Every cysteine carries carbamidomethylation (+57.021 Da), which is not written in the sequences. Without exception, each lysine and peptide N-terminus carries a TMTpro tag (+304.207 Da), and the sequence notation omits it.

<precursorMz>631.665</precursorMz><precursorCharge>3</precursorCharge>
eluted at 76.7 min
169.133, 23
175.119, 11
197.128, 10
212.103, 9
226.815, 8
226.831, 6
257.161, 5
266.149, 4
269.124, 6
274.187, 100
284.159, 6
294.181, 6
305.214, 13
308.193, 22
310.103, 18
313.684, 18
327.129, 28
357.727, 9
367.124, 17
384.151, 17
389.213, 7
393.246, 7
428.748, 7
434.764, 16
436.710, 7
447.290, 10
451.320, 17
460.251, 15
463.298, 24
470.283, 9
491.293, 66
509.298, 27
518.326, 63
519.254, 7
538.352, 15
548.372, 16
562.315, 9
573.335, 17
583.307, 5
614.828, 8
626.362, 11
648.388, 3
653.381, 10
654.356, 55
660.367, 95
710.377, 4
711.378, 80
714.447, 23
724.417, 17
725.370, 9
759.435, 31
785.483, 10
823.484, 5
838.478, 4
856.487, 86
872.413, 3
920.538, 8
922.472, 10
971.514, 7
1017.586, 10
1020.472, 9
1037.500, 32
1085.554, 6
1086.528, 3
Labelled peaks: {"175.119": "y1 +R", "274.187": "y2 +V", "389.213": "y3 +D", "460.251": "y4 +A", "573.335": "y5 +L", "660.367": "y6 +S", "759.435": "y7 +V", "856.487": "y8 +P", "428.748": "y8 2+", "971.514": "y9 +D", "1085.554": "y10 +N", "491.293": "b1 +W", "654.356": "b2 +Y", "711.378": "b3 +G", "922.472": "b5 +PN", "1037.500": "b6 +D", "257.161": "y2-NH3", "838.478": "y8-H2O", "1020.472": "b6-NH3", "463.298": "a1", "626.362": "a2", "169.133": "internal PV-CO", "197.128": "internal PV", "212.103": "internal PN", "266.149": "internal PVS-H2O", "269.124": "internal GPN", "284.159": "internal PVS", "327.129": "internal PND", "384.151": "internal GPND", "583.307": "internal PVSLAD", "305.214": "cleaved tag"}
Call: WYGPNDPVSLADVR
Estimated probability: 99%
Next best: -
Formula: C80[13C]7H130N20[15N]2O25
Calculated mass: 1891.9753 Da
Matched intensity: 65%
Backbone bonds with an ion: 13 of 13
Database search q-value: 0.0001
Likely also present: AAAPVATASSDIFPPVADSK, 4+, precursor 631.60. Ions: b2 447.290, y1 451.320, b3 518.326, y2 538.352, y3 653.381, b5 714.447, y4 724.417, b6 785.483, y5 823.484, y6 920.538, y7 1017.586

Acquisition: Enzyme: trypsin. Spectrometer: Orbitrap Fusion Lumos.